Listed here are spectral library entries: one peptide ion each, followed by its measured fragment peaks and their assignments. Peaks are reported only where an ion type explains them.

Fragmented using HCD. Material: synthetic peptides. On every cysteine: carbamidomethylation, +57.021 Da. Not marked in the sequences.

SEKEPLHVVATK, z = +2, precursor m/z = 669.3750
129.103 39 y1-H2O
147.113 13 y1
189.086 9 a2
217.082 10 b2
248.162 10 y2
319.200 13 y3
345.178 15 b3
418.269 11 y4
456.212 17 b4-H2O
474.217 53 b4
561.337 55 y10^2
654.395 8 y6
660.370 26 parent-H2O^2
660.868 27 parent-NH3^2
864.528 100 y8
993.582 27 y9
1019.564 7 b9
1121.670 7 y10
How sure: 99%